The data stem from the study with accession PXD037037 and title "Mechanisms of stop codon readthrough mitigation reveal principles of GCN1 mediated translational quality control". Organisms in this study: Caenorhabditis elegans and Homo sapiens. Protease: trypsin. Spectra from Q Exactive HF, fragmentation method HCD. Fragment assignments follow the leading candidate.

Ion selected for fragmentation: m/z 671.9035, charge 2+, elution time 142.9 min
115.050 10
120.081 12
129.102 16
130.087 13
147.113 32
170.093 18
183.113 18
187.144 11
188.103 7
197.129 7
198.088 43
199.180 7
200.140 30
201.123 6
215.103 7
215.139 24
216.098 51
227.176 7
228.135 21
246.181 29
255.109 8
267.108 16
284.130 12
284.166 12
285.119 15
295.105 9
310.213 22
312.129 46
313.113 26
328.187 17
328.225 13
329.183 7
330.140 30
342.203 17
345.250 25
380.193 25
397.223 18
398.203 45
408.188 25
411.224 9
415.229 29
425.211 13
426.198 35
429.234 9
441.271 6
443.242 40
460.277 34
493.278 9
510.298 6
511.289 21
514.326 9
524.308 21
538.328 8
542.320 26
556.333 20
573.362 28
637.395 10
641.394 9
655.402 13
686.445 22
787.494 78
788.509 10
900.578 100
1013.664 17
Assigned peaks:
- y1 +K, 147.11
- y2 +V, 246.18
- y3 +V, 345.25
- y4 +D, 460.28
- y5 +L, 573.36
- y6 +L, 686.45
- y7 +T, 787.49
- y8 +I, 900.58
- y9 +I, 1013.66
- b2 +GG, 115.05
- b3 +T, 216.10
- b4 +N, 330.14
- y1-H2O, 129.10
- y1-NH3, 130.09
- y3-NH3, 328.23
- y5-NH3, 556.33
- b3-H2O, 198.09
- b4-H2O, 312.13
- b4-NH3, 313.11
- b5-H2O, 425.21
- b5-NH3, 426.20
- a3, 188.10
- internal IT-CO, 187.14
- internal IT-H2O, 197.13
- internal II-CO, 199.18
- internal NI-CO, 200.14
- internal DV, 215.10
- internal IT, 215.14
- internal II, 227.18
- internal NI, 228.14
- internal LDV, 328.19
- internal TNI, 329.18
- internal LLD, 342.20
- internal LLDV, 441.27
Peptide matches:
#1 GGTNIITLLDVVK	very strong
Modifications: none
Molecular formula: C60H107N15O19
Monoisotopic mass: 1341.7868 Da
Explained intensity: 64%
Cleavages seen: 11 of 12
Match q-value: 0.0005
Observed mass: 1341.792 Da